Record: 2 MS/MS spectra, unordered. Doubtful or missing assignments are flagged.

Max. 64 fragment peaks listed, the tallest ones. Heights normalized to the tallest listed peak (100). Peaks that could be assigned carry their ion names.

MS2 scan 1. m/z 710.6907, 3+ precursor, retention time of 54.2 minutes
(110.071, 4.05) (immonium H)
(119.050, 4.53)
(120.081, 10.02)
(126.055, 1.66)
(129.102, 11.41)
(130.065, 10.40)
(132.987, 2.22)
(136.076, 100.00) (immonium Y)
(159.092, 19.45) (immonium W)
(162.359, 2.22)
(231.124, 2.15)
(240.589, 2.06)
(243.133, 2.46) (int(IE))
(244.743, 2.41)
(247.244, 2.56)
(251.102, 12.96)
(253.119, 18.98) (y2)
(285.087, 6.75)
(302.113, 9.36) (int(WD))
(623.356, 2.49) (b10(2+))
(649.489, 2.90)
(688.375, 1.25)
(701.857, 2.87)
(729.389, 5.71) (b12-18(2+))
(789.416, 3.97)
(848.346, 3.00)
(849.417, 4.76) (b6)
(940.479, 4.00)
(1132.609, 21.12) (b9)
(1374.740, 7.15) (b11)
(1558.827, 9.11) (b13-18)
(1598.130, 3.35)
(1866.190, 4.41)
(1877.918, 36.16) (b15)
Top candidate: KEKHYYIGIIETTWDYA
Chance of being right: 0.90
Alternatives: none

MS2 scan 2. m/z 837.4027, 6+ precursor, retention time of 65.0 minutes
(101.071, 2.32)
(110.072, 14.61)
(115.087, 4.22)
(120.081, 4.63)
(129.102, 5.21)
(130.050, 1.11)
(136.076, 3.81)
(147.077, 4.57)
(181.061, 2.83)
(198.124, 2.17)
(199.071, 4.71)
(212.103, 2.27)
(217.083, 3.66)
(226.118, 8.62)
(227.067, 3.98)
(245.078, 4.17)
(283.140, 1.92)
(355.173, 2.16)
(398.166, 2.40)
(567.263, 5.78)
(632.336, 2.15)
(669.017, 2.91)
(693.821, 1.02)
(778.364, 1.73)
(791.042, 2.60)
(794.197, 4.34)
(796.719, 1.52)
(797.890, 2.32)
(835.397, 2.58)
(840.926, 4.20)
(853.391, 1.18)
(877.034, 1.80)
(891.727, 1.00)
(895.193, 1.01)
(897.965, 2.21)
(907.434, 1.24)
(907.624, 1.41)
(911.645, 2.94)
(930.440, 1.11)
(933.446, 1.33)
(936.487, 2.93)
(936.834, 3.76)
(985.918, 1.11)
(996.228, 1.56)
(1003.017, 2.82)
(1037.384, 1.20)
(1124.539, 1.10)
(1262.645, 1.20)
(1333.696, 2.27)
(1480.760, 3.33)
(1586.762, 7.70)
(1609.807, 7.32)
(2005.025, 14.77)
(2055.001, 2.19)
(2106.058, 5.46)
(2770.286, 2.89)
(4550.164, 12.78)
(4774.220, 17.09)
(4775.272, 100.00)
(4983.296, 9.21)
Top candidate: unknown

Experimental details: Species: Homo sapiens. The sample: material: blood plasma; extract: acetonitrile precipitation and HLB solid-phase extraction (peptides). The samples were not digested with a protease. The peptides were measured on Q Exactive.